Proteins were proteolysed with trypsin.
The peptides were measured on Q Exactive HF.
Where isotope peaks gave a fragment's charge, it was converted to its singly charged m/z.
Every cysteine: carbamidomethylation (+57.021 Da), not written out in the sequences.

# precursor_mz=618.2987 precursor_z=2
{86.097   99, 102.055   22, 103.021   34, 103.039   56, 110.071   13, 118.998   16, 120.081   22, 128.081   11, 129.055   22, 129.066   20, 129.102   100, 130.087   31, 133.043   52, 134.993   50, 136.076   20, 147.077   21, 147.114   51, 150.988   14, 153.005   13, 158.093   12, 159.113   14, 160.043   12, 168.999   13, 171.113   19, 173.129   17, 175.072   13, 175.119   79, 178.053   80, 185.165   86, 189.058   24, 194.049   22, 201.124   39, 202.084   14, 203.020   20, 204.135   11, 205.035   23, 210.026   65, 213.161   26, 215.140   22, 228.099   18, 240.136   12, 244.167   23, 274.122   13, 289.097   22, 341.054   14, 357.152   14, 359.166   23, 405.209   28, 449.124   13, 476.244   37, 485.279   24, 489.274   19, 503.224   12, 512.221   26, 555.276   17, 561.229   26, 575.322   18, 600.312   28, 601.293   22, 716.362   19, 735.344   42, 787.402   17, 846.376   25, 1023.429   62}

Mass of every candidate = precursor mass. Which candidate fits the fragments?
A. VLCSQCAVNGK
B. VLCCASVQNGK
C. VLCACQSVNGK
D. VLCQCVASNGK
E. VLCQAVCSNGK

The answer is D. Totals of matched b and y ions: 5 for A, 5 for B, 5 for C, 9 for D and 7 for E.

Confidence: 99%
Explained peaks: 147.114 is y1; 204.135 is y2; 405.209 is y4; 476.244 is y5; 575.322 is y6; 735.344 is y7; 1023.429 is y9; 512.221 is y9²⁺; 213.161 is b2; 129.102 is y1-H2O; 130.087 is y1-NH3; 359.166 is y7-H2O²⁺; 846.376 is y8-NH3; 503.224 is y9-H2O²⁺; 185.165 is a2; 449.124 is CQC internal; 86.097 is L/I immonium; 133.043 is C(cam) immonium